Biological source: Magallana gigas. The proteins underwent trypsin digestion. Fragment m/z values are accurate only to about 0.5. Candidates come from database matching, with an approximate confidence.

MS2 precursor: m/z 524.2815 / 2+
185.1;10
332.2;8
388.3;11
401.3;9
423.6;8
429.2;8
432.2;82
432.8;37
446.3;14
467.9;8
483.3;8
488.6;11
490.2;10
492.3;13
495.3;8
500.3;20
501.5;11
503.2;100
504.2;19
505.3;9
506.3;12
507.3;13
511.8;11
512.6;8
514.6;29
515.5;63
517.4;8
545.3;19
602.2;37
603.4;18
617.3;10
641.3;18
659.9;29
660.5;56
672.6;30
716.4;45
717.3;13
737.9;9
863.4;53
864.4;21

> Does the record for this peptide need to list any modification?
No modifications to list.

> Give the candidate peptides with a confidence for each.
LAFNVDNVR (confident, 99%)

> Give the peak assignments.
185.1 is b2 | 332.2 is b3 | 388.3 is y3 | 429.2 is b4-NH3 | 432.2 is y7(2+) | 446.3 is b4 | 467.9 is y8(2+) | 503.2 is y4 | 504.2 is y4 M+1 | 515.5 is parent-H2O(2+) | 545.3 is b5 | 602.2 is y5 | 603.4 is y5 M+1 | 716.4 is y6 | 717.3 is y6 M+1 | 863.4 is y7 | 864.4 is y7 M+1